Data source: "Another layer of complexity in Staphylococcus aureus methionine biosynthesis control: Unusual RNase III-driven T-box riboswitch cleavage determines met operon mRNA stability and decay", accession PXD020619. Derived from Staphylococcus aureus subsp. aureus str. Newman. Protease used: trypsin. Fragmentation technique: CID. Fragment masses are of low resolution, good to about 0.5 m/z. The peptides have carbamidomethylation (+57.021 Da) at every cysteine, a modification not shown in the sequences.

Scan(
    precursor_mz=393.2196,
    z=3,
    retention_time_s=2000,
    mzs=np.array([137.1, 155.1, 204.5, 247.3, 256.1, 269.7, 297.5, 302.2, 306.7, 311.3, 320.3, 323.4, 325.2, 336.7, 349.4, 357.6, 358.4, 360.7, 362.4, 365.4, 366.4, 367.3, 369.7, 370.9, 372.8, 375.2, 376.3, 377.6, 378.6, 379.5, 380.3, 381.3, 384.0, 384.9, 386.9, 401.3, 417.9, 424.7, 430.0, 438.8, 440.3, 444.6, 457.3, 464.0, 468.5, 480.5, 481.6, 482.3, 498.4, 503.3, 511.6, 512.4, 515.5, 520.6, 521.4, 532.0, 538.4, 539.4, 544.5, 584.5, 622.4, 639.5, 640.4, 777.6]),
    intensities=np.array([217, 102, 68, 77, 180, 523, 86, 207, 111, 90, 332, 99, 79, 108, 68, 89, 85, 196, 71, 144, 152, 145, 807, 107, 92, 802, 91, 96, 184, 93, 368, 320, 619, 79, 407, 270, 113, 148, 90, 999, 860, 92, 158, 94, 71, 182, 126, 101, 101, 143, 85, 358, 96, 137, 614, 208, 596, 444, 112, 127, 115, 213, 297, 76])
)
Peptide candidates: {"GR(+10)TDVTHVFK(+8)": "99%"}
Modifications: a heavy SILAC label on R2 and a heavy SILAC label on K10
Molecular formula: C39[13C]12H82N10[15N]6O15
Calculated monoisotopic mass: 1176.6370 Da
Precursor error: -0.0 ppm
Intensity explained: 44%
Organism: Staphylococcus aureus
Annotated peaks: y1 = 155.1, y2 = 302.2, y5++ = 320.3, b3 = 325.2, y6++ = 369.7, b7-H2O++ = 380.3, y3 = 401.3, b8-H2O++ = 430.0, b8++ = 438.8, b4 = 440.3, b9++ = 512.4, b5-H2O or y4-NH3 = 521.4, y4 = 538.4, y5 = 639.5, b6 = 640.4, b7 = 777.6